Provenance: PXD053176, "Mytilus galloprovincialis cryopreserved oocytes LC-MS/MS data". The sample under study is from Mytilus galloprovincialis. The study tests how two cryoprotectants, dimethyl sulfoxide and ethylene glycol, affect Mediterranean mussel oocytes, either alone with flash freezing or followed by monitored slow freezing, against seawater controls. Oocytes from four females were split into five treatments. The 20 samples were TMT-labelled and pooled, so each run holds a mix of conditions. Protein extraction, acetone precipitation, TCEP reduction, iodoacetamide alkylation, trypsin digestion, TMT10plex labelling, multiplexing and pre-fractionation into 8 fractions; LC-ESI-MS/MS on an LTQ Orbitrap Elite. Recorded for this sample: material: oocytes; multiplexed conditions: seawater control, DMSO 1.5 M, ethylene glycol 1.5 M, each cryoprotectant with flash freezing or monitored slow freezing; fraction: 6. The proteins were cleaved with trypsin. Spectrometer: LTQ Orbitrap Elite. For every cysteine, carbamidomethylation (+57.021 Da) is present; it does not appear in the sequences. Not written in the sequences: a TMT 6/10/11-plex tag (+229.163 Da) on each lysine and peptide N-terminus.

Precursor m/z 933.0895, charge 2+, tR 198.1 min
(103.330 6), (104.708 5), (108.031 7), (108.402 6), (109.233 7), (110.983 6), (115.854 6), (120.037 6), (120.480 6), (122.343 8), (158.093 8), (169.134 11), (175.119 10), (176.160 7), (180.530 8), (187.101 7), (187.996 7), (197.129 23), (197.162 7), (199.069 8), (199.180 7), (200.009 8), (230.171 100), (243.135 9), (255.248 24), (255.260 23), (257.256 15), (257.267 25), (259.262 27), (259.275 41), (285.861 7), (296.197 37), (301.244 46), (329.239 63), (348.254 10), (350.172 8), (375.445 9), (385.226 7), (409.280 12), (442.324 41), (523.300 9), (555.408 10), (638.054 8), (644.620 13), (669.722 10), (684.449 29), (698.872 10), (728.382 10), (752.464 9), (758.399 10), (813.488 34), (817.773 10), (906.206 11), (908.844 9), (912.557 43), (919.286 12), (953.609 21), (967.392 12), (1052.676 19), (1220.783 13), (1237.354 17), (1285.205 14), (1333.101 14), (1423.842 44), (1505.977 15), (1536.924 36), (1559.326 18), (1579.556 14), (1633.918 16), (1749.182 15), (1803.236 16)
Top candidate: VIIEEVPVVLVTLGR (0.99)
Modified residues: only the fixed ones | Precursor mass error: +2.4 ppm | Cleavages seen: 7 of 14 | Source protein: Pseudouridylate synthase / pseudouridine kinase (MGAL_10B065941, A0A8B6EIR6) | Residues the ladder does not order: P7-G14
Peak labels:
175.119,y1
953.609,y9
1052.676,y10
1423.842,y13
1536.924,y14
329.239,b1
442.324,b2
555.408,b3
684.449,b4
813.488,b5
912.557,b6
158.093,y1-17
301.244,a1
296.197,internal-VPV
409.280,internal-PVVL
230.171,tag ion